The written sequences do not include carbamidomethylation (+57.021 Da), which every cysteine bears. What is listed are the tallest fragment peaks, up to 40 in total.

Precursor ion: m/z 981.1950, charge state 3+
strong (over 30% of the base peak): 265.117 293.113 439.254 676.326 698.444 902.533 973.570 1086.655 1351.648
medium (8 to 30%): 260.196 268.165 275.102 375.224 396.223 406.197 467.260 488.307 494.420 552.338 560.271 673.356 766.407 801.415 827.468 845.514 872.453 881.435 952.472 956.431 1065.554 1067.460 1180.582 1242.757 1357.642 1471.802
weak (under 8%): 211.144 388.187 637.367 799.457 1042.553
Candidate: EYIPAVQAGLEDALDNGVIAGFPLIDIK
Posterior probability: 99%
Mods: none; Formula: C135H213N31O42; Intensity explained: 78%; Cleavages seen: 16 of 27; From protein: Elongation factor G (fusA, A0ABN3ZF15); Residues: 535-562; Protein's organism: Bacillus atrophaeus; Order not fixed by the main ion series: E1-Y2, P4-V6, G9-L10, E11-L14, D15-N16, G17-V18, P23-L24, I27-K28
Fragment ions:
260.196	y2
375.224	y3
488.307	y4
698.444	y6
845.514	y7
902.533	y8
973.570	y9
1086.655	y10
1242.757	y12
1471.802	y14
293.113	b2
406.197	b3
673.356	b6
801.415	b7
872.453	b8
1042.553	b10
275.102	b2-H2O
388.187	b3-H2O
265.117	a2
211.144	internal IP
268.165	internal PAV
396.223	internal PAVQ
439.254	internal PLID
467.260	internal PAVQA
552.338	internal PLIDI

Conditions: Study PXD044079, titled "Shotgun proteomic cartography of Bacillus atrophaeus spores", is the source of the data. The sample comes from Bacillus atrophaeus ATCC 9372. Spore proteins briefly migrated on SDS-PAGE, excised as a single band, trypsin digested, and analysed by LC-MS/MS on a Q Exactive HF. Recorded for this sample: strain: ATCC 9372; material: spores; extract: SDS-PAGE single band, trypsin digest. Digest: trypsin. Instrument used: Q Exactive HF.